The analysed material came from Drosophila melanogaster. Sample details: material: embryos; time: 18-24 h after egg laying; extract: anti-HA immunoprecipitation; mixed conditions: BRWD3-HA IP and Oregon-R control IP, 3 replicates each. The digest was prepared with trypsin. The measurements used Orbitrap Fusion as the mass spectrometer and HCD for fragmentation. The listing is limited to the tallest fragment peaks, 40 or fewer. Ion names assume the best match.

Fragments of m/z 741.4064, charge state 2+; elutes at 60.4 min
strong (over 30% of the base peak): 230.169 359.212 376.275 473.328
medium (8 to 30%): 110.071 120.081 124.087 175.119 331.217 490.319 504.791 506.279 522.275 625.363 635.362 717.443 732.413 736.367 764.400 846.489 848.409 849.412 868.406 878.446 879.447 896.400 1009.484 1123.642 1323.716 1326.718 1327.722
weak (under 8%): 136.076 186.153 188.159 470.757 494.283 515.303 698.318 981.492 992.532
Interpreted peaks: 230.169 = tag ion | 473.328 = y2+ | 359.212 = b1+ | 376.275 = y1+ | 896.400 = b5+ | 331.217 = a1+ | 120.081 = imm(F) | 868.406 = a5+ | 1009.484 = b6+ | 736.367 = b4+ | 506.279 = b2+ | 981.492 = a6+
Candidates, best first:
1. (tmt)-EFTEC(cam)IPK(tmt)	very strong
Modified residues: a TMT 6/10/11-plex tag on the N-terminus, carbamidomethylation on C5 and a TMT 6/10/11-plex tag on K8
Monoisotopic mass: 1480.8001 Da
Mass error: -1.3 ppm
Intensity explained: 53%
Backbone bonds with an ion: 6 of 7
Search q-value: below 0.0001
Species: Drosophila melanogaster
Observed mass: 1480.798 Da